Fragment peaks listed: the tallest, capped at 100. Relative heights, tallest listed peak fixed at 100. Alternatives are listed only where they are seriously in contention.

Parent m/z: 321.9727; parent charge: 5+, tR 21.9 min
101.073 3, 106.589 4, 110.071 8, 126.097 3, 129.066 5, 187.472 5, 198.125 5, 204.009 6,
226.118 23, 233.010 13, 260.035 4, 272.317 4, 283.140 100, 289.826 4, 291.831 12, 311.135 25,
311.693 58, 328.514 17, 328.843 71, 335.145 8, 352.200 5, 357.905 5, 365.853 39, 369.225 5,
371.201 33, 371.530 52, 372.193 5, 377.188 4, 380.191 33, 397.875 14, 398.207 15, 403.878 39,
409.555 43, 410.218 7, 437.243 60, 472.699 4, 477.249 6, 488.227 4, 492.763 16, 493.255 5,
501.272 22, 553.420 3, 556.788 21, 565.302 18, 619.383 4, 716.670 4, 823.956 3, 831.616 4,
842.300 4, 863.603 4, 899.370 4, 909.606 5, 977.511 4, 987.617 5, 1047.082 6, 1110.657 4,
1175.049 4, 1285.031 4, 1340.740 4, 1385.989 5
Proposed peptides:
#1 PQGPPQQGGHPRPPR (high, 99%)
Modifications: none; Monoisotopic mass: 1604.8284 Da; Mass error: -0.8 ppm; Bond coverage: 8 of 14; Source protein: Salivary acidic proline-rich phosphoprotein 1/2 (PRH1, P02810); Position in protein: 108-122; Observed mass: 1604.827 Da
Fragment ions:
immonium H	110.071
a2	198.125
b2	226.118
b3	283.140
y8^3+	291.831
y5^2+	311.693
y3-17	352.200
y3	369.225
b4	380.191
y11^3+	409.555
y8^2+	437.243
b5	477.249
y9-17^2+	492.763
y9^2+	501.272
y10-17^2+	556.788
y10^2+	565.302

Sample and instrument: The sample was obtained from Homo sapiens. The sample was digested using trypsin. MS/MS fragmentation: HCD.